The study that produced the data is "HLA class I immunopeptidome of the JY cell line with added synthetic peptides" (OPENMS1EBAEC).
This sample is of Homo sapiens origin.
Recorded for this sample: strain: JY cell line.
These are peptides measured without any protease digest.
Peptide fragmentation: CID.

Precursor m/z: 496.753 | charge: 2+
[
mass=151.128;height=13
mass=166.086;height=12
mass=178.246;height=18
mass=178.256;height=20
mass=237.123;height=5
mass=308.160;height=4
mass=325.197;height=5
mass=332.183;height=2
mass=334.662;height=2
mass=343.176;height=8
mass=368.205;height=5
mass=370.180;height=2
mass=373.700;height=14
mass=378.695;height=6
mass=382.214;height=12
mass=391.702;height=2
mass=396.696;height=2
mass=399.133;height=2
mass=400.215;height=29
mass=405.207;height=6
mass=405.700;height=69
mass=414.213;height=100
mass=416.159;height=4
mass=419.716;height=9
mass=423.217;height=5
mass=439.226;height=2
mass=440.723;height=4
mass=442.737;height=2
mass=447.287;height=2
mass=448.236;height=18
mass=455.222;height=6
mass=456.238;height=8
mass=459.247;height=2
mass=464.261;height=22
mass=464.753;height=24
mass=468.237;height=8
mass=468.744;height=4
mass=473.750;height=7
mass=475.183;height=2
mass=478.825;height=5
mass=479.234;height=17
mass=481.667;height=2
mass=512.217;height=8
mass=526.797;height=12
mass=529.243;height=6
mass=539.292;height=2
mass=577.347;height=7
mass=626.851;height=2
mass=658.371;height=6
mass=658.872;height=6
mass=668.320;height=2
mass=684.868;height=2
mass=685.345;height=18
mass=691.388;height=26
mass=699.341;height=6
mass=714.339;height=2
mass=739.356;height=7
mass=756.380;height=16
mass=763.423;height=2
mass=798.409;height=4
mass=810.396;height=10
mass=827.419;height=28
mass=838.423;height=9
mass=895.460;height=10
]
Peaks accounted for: 414.21: b8 2+, 405.70: b8-NH3 2+, 827.42: b8, 691.39: y6, 464.75: prec-CH4SO 2+, 464.26: y4, 685.35: b6, 756.38: b7, 166.09: y1, 810.40: b8-NH3, 838.42: y7, 419.72: y7 2+, 343.18: b6 2+, 512.22: b5-NH3, 468.24: y8 2+, 577.35: y5, 739.36: b7-NH3, 378.70: b7 2+, 529.24: b5, 405.21: b8-H2O 2+, 237.12: y2, 308.16: y3, 416.16: b4, 399.13: b4-NH3, 334.66: b6-NH3 2+, 668.32: b6-NH3, 370.18: b7-NH3 2+, 763.42: b8-CH4SO
Best candidate: GPM(+15.99)NLRAAF (prob. 99%)
PTMs: oxidation on M3; Formula: C43H69N13O12S; Calculated monoisotopic mass: 991.4909 Da; Bond coverage: 8 of 8; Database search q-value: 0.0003; Measured neutral mass: 991.491 Da; Residues whose order the peaks leave open: none